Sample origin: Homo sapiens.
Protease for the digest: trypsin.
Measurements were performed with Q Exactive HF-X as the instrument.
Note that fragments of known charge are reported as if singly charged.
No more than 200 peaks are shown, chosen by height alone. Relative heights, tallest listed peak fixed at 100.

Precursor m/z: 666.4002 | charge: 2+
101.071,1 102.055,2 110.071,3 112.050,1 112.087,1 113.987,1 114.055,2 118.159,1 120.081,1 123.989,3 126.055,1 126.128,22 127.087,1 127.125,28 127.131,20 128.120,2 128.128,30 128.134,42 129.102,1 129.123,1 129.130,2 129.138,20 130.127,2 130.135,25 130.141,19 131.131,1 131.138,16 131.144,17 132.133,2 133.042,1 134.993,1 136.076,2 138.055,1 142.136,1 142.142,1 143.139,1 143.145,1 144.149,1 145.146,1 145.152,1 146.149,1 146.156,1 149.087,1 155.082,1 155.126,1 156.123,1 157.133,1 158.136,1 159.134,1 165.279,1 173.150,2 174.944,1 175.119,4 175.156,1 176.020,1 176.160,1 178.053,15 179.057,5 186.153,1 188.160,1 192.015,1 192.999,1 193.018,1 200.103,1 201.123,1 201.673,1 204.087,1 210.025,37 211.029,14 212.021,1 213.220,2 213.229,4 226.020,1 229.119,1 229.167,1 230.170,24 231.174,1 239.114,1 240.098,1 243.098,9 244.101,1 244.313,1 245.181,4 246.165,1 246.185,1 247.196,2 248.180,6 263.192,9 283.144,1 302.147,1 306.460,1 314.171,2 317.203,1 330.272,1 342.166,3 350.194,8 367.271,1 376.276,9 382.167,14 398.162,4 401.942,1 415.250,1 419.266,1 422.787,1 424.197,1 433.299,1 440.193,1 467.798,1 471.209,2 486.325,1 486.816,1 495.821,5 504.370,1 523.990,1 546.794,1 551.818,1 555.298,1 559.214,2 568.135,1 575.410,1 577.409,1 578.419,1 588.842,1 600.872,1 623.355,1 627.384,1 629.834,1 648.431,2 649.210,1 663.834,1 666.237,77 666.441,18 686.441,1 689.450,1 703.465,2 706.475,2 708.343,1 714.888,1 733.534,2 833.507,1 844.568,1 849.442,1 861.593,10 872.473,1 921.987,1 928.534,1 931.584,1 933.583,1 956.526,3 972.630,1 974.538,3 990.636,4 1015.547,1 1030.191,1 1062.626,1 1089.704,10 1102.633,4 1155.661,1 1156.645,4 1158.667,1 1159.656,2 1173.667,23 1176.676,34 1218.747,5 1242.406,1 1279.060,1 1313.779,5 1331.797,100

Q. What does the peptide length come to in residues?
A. Residues: 7.

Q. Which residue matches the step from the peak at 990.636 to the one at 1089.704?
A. The spacing of 99.068 matches valine (V), whose residue mass is 99.068.

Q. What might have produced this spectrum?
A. (+42.01)-AEVEQK(+229.16)K(+229.16) (confidence 99%)

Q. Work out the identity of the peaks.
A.
101.071 → Imm-Q
102.055 → Imm-E
114.055 → b(1)
126.128 → reporter ion
127.125 → reporter ion
127.131 → reporter ion
128.128 → reporter ion
128.134 → reporter ion
129.130 → reporter ion
129.138 → reporter ion
130.127 → reporter ion
130.135 → reporter ion
130.141 → reporter ion
131.131 → reporter ion
131.138 → reporter ion
131.144 → reporter ion
230.170 → whole tag
231.174 → whole tag+i
243.098 → b(2)
244.101 → b(2)+i
314.171 → a(3)
342.166 → b(3)
376.276 → y(1)
471.209 → b(4)
486.816 → y(4)-18(2+)
495.821 → y(4)(2+)
600.872 → y(6)-18(2+)
733.534 → y(2)
844.568 → y(3)-17
861.593 → y(3)
928.534 → a(6)
956.526 → b(6)
972.630 → y(4)-18
990.636 → y(4)
1089.704 → y(5)
1218.747 → y(6)
1331.797 → prec

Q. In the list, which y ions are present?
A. y1, y2, y3, y4, y5 and y6.